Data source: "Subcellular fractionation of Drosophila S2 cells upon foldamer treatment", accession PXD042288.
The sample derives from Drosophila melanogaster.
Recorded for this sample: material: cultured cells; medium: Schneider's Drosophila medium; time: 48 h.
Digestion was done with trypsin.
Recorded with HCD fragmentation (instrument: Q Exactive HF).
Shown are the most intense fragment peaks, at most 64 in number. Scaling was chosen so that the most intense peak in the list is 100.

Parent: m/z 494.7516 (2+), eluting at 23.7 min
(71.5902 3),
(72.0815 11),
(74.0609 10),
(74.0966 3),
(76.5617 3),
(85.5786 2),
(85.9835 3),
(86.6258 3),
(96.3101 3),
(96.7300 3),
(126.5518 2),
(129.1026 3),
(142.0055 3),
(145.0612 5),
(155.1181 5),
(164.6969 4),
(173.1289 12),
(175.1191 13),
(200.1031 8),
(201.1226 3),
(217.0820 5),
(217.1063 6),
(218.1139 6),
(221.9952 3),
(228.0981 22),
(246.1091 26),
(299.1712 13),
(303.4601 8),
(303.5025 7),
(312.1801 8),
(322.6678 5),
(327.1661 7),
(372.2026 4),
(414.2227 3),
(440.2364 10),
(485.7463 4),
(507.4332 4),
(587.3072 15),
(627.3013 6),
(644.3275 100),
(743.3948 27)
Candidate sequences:
1. SGTVGFQHR | 0.99
Modified residues: none
Formula: C42H65N15O13
Explained intensity: 75%
Protein: Large ribosomal subunit protein uL5 (RpL11, P46222)
Residues: 153-161
Neutral mass: 987.489 Da
What each peak is: {"72.0815": "imm. V", "74.0609": "imm. T", "145.0612": "b2", "173.1289": "internal TV-CO", "175.1191": "y1", "201.1226": "internal TV", "218.1139": "a3", "228.0981": "b3-H2O", "246.1091": "b3", "312.1801": "y2", "322.6678": "y5^2", "327.1661": "b4-H2O", "372.2026": "y6^2", "440.2364": "y3", "485.7463": "precursor-H2O^2", "587.3072": "y4", "627.3013": "y5-NH3", "644.3275": "y5", "743.3948": "y6"}